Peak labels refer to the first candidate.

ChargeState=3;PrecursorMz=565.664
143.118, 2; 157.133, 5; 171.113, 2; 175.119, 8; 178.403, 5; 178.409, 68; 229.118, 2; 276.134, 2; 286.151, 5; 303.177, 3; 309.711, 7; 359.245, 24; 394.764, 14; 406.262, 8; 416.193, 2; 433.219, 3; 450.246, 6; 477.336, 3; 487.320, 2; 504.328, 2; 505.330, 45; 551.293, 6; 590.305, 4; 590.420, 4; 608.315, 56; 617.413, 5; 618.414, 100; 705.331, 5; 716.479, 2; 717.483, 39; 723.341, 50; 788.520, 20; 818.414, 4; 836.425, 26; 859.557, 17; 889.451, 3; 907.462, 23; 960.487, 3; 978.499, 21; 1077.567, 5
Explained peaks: 143.118 (VA-CO internal); 171.113 (VA internal); 175.119 (y(1)); 229.118 (LD internal); 276.134 (FQ internal); 286.151 (y(2)-NH3); 303.177 (y(2)); 406.262 (b(1)); 433.219 (y(3)-NH3); 450.246 (y(3)); 477.336 (a(2)); 487.320 (b(2)-H2O); 505.330 (b(2)); 551.293 (y(4)); 590.305 (y(5)-H2O); 590.420 (a(3)); 608.315 (y(5)); 618.414 (b(3)); 705.331 (y(6)-H2O); 717.483 (b(4)); 723.341 (y(6)); 788.520 (b(5)); 818.414 (y(7)-H2O); 836.425 (y(7)); 859.557 (b(6)); 889.451 (y(8)-H2O); 907.462 (y(8)); 960.487 (y(9)-H2O); 978.499 (y(9)); 1077.567 (y(10))
Peptide call: (+304.21)-TVIVAALDGTFQR
Confidence: very strong
Modifications: a TMTpro tag on the N-terminus
Molecular formula: C70[13C]7H128N18[15N]2O22
Explained intensity: 78%
Bond coverage: 12 of 12
Species: Homo sapiens
Residues the ladder does not order: none

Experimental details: Organism of origin: Homo sapiens. Recorded for this sample: strain: HCT116; material: cell lysate; extract: soluble fraction after 48-58 °C heat gradient; multiplexed treatments: water control, O-acetyl-ADP-ribose, ADP-ribose, nicotinamide, NAD, AMP (1 mM each). Protease: trypsin. Instrument = Orbitrap Fusion Lumos; fragmentation = HCD.